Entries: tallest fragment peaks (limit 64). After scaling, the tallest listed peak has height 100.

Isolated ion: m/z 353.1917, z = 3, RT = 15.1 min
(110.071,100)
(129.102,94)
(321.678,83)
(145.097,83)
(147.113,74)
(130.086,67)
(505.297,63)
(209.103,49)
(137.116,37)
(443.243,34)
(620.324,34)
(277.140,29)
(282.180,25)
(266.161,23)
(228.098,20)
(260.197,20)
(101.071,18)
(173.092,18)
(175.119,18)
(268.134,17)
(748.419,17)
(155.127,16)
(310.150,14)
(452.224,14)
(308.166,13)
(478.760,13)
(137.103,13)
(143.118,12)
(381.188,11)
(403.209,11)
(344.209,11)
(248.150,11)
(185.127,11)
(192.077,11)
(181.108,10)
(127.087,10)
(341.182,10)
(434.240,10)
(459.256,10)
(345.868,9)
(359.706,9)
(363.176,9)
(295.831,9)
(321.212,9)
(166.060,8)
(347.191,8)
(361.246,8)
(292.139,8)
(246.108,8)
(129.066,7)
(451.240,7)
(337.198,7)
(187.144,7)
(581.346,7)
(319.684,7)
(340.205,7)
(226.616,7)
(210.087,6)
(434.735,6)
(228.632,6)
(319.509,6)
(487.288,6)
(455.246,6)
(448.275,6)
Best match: TAHKN(+0.98)GSTLK 0.99
Modified residues: deamidation on N5
Elemental formula: C44H76N14O16
Precursor mass error: -2.9 ppm
Intensity explained: 67%
Backbone bonds with an ion: 9 of 9
Source protein: Fumarate hydratase, mitochondrial (FH, P07954)
Residues: 474-483
Organism: Homo sapiens
Observed mass: 1056.553 Da
Fragment ions:
110.071 → imm(H)
129.102 → y1-H2O
130.086 → y1-NH3
145.097 → a2
147.113 → y1
173.092 → b2
181.108 → int. AH-CO
209.103 → int. AH
228.098 → int. GST-H2O
246.108 → int. GST
260.197 → y2
266.161 → int. HK
268.134 → b5-H2O++
277.140 → b5++
292.139 → b3-H2O
295.831 → y8+++
310.150 → b3
319.509 → y9+++
337.198 → int. AHK
347.191 → p-H2O+++
361.246 → y3
381.188 → int. HKN(+0.98)
434.240 → y8-H2O++
443.243 → y8++
448.275 → y4
452.224 → int. AHKN(+0.98)
478.760 → y9++
487.288 → y5-H2O
505.297 → y5
620.324 → y6
748.419 → y7

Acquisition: Source organism: Homo sapiens. Conditions of this sample: material: prostate tissue, FFPE radical prostatectomy; method: Super-SILAC spike-in standard, Q Exactive; extract: whole cell protein extract, FASP digest, SAX fractionation. Proteins were proteolysed with trypsin. Frag. method: HCD.